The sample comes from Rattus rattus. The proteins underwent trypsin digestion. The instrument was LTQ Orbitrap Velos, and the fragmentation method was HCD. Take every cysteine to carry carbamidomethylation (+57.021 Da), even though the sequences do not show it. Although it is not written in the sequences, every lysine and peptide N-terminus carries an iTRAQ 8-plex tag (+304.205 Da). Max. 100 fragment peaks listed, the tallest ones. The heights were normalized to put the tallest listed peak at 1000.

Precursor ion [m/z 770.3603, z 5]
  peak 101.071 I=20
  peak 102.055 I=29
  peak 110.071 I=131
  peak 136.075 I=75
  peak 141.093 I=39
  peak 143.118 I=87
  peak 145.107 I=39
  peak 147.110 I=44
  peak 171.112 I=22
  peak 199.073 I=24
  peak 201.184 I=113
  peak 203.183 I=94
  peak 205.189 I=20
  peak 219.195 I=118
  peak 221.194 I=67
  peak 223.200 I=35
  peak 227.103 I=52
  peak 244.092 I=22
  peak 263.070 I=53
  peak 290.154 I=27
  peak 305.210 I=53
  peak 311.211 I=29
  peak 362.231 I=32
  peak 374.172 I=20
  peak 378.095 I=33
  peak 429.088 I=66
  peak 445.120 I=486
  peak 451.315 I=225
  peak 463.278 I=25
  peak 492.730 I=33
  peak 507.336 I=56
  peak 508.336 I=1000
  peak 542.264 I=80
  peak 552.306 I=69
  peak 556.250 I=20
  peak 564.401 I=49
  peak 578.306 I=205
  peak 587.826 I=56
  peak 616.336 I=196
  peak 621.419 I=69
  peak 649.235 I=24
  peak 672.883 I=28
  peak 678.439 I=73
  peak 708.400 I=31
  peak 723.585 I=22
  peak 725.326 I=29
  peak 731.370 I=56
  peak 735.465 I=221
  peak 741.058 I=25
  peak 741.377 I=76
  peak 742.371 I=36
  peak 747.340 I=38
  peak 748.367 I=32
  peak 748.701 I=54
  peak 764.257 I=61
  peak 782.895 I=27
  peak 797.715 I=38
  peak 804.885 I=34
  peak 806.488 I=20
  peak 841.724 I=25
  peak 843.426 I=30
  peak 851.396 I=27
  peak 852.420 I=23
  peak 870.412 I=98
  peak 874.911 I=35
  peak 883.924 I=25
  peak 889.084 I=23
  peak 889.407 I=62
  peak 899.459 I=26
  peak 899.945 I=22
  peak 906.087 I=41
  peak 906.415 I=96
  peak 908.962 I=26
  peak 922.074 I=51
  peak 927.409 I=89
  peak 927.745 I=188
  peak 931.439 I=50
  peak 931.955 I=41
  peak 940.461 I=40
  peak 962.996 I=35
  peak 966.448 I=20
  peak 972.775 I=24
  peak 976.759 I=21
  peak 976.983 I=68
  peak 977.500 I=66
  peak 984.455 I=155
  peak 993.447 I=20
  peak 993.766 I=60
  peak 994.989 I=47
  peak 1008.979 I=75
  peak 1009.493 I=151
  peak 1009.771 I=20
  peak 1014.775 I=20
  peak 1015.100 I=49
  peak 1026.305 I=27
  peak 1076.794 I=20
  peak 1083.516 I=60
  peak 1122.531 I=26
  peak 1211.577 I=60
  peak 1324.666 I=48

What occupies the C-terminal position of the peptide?
Lysine, symbol K.

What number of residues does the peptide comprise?
Number of residues: 29.

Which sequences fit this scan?
GTDYENVQIHM[Oxidation]GTIHPEFCDDM[Oxidation]DAGGLGK
Chance of being right: 0.99

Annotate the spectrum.
Imm-Q 101.071, Imm-E 102.055, Imm-H 110.071, Imm-Y 136.075, int(GL-28) 143.118, int(GL) 171.112, int(PE) 227.103, int(EN) 244.092, int(DM[Oxidation]) 263.070, intact tag 305.210, y3(2+) 311.211, b1 362.231, int(PEF) 374.172, int(DDM[Oxidation]) 378.095, y1 451.315, b2 463.278, y2 508.336, b3 578.306, y3 621.419, int(PEFCD) 649.235, y4 678.439, b10(2+) 731.370, y5 735.465, b4 741.377, b4 isotope 742.371, y18(3+) 747.340, b17(3+) 748.367, b17(3+) isotope 748.701, int(PEFCDD) 764.257, b11(2+) 804.885, y6 806.488, b5-18 852.420, b5 870.412, b13-18(2+) 874.911, b13(2+) 883.924, b20(3+) 889.084, b20(3+) isotope 889.407, b21(3+) 927.409, b21(3+) isotope 927.745, b14-18(2+) 931.439, b14-17(2+) 931.955, b14(2+) 940.461, b6-18 966.448, b6 984.455, y24(3+) 993.447, y24(3+) isotope 993.766, b15(2+) 1008.979, b15(2+) isotope 1009.493, b23(3+) 1014.775, b23(3+) isotope 1015.100, b7 1083.516, b8 1211.577, b9 1324.666

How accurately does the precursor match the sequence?
Theoretical m/z 770.3623; mass error -2.5 ppm.

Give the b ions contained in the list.
b1, b2, b3, b4, b5, b6, b7, b8, b9, b10, b11, b13, b14, b15, b17, b20, b21 and b23.

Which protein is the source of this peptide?
Chromosome alignment-maintaining phosphoprotein 1 (Champ1, A6IWF8, Rattus norvegicus), residues 23 to 51.